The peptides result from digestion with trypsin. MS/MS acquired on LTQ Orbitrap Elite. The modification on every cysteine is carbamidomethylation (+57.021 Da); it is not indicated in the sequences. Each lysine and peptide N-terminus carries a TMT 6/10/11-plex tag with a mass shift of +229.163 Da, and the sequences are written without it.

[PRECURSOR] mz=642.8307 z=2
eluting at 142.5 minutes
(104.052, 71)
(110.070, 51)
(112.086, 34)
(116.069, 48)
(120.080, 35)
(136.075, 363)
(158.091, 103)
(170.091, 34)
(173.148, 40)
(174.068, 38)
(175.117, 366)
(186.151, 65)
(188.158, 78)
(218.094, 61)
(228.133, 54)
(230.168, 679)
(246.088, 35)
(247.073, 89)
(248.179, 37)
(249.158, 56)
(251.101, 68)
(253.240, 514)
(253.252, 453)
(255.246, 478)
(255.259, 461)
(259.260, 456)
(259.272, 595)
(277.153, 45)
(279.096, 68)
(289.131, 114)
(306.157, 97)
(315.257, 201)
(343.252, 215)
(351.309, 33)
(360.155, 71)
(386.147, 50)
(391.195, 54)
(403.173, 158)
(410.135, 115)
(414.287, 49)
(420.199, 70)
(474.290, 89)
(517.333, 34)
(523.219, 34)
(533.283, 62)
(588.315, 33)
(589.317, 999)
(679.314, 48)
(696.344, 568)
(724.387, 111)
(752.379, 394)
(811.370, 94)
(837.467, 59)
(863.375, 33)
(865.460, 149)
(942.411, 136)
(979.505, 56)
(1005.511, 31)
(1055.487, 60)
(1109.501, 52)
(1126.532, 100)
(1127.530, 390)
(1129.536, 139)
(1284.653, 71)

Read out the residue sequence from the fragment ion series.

The precursor ion (m/z 642.8307, charge 2+) has a neutral mass of 1283.647 Da.

y fragments, read from the C-terminus, starting with one water and one proton (19.018):
y1 175.117: +156.099 = R
y2 306.157: +131.040 = M
y3 420.199: +114.042 = N
y4 533.283: +113.084 = L/I
y5 696.344: +163.061 = Y
y6 811.370: +115.026 = D
y7 942.411: +131.041 = M
Delta mass, final y ion to intact peptide (MH+): 342.24 = L/I with the terminal +229.16

b ladder as read from the N-terminus, with a proton (1.007) as the base:
b1 343.252: +342.245 = L/I with the terminal +229.16
b2 474.290: +131.038 = M
b3 589.317: +115.027 = D
b4 752.379: +163.062 = Y
b5 865.460: +113.081 = L/I
b6 979.505: +114.045 = N
Remainder from the last b ion to MH+ minus water: 287.14 = a gap, perhaps M + R, or T + W

Matched peptide: LMDYLNMR. Calculated mass: 1283.657 Da. The steps do not tell L from I, so the letters chosen there are not shown by the ladders.

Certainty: near certain
Assignments:
175.117 y1
306.157 y2
420.199 y3
533.283 y4
696.344 y5
811.370 y6
942.411 y7
343.252 b1
474.290 b2
589.317 b3
752.379 b4
865.460 b5
979.505 b6
158.091 y1-NH3
289.131 y2-NH3
403.173 y3-NH3
679.314 y5-NH3
315.257 a1
724.387 a4
837.467 a5
1284.653 prec
218.094 internal-NM-CO
228.133 internal-LN
246.088 internal-NM
247.073 internal-MD
249.158 internal-YL-CO
251.101 internal-DY-CO
277.153 internal-YL
279.096 internal-DY
391.195 internal-YLN
410.135 internal-MDY
523.219 internal-MDYL
104.052 imm M
112.086 imm R-NH3
136.075 imm Y
230.168 cleaved tag